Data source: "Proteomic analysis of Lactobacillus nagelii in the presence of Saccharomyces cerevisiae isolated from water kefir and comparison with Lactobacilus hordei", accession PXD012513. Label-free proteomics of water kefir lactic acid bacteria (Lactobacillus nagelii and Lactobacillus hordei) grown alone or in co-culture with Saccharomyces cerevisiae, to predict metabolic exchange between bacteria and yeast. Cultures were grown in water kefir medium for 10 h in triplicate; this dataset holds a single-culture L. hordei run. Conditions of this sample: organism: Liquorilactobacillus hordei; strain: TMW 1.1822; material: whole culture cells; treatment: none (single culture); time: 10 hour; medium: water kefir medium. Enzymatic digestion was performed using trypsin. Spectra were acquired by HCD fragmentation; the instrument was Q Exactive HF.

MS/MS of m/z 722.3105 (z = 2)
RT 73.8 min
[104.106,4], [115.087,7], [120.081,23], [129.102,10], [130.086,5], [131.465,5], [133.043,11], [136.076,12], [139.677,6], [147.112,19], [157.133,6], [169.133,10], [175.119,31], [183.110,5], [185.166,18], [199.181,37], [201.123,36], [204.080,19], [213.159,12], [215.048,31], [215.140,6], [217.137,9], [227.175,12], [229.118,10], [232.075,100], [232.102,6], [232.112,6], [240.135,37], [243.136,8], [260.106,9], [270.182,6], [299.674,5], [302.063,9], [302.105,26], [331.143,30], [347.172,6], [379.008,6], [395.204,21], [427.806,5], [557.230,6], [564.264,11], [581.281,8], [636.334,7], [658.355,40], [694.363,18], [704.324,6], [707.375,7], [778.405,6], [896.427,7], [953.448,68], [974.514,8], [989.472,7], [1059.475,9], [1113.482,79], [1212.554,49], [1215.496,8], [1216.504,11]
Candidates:
1. AC[+57.0215]VC[+57.0215]GSDLWGYR (99%)
Modifications: carbamidomethylation on C2 and carbamidomethylation on C4
Formula: C61H90N18O19S2
Monoisotopic mass: 1442.6071 Da
Error: -0.5 ppm
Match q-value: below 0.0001
Protein match: Zn-dependent alcohol dehydrogenase (BSQ49_09900, A0A3S6QQT6)
Peaks accounted for:
y1 175.119
y3 395.204
y4 581.281
y5 694.363
y7 896.427
y8 953.448
y9 1113.482
y10 1212.554
b2 232.075
b3 331.143
a2 204.080
int(DL-CO) 201.123
int(DL) 229.118
int(C[+57.0215]V-CO) 232.112
int(C[+57.0215]V) 260.106
Imm-C(cam) 133.043
Imm-Y 136.076